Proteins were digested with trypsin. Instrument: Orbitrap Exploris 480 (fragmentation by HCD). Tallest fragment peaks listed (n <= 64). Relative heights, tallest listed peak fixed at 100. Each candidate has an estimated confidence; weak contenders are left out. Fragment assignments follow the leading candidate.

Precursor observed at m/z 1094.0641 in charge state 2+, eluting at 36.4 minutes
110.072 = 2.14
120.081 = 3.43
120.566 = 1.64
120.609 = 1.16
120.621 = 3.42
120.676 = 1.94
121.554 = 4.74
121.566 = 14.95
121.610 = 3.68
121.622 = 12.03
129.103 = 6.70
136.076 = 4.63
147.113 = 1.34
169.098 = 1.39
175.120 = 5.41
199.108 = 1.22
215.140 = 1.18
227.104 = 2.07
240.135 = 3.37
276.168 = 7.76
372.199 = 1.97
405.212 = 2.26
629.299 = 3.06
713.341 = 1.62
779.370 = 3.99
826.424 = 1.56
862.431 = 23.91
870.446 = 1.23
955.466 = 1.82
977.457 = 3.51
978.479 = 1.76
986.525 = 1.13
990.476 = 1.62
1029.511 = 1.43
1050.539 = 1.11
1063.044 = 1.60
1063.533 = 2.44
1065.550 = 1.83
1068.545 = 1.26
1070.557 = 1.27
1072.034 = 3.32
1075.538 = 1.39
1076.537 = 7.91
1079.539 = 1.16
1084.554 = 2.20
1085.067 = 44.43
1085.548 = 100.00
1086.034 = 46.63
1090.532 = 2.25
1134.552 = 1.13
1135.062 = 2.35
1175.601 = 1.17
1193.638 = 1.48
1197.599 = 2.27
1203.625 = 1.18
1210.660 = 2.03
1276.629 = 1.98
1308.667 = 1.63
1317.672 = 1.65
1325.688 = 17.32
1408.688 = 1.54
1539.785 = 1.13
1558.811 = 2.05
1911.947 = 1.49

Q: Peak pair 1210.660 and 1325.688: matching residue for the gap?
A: It works out to 115.028, which fits aspartate (D) (residue mass 115.027).

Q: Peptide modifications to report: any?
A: No modifications to list.

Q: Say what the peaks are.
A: 175.120 is y1; 276.168 is y2; 405.212 is y3; 862.431 is y7; 977.457 is y8; 1090.532 is y9; 1203.625 is y10; 1317.672 is y11; 1558.811 is y13; 372.199 is b3; 629.299 is b5; 870.446 is b7; 1210.660 is b10; 1325.688 is b11; 1911.947 is b16; 1193.638 is b10-17; 1308.667 is b11-17; 1085.548 is parent-17^2+; 215.140 is internal-TL

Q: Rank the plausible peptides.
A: QSRQELQNLLDTLNEETR
Est. probability: 99%

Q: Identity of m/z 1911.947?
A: m/z: 1911.947 | Ion: b16 | Description: the first 16 residues (QSRQELQNLLDTLNEE), charge 1+